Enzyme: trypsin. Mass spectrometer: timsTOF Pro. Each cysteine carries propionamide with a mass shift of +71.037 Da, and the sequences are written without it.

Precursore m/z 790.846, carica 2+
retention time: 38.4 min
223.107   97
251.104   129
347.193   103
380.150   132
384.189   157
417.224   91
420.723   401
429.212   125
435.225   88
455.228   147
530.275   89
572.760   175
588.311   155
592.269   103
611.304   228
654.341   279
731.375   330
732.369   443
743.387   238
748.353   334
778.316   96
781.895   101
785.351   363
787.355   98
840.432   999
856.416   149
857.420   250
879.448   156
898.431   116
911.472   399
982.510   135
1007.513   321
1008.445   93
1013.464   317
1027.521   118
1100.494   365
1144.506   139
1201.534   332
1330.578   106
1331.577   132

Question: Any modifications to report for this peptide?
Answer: Nope.

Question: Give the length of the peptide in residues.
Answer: 13 residues.

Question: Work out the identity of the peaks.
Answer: 347.193: y(3) | 611.304: y(5) | 785.351: y(6) | 898.431: y(7) | 1013.464: y(8) | 1100.494: y(9) | 1201.534: y(10) | 1330.578: y(11) | 251.104: b(2) | 380.150: b(3) | 592.269: y(10)-H2O^2 | 778.316: b(7)-H2O | 223.107: a(2) | 1331.577: y(11) isotope

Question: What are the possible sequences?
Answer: {"SYETSDLCYTAEK": "99%"}

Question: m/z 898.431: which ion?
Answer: That peak, m/z 898.431, is y(7): the last 7 residues (LCYTAEK), charge 1+.

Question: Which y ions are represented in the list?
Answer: y3, y5, y6, y7, y8, y9, y10 and y11.

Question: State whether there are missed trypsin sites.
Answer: No site was missed.

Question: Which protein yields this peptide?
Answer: Microtubule-associated protein 1B (MAP1B, P46821), residues 2058 to 2070.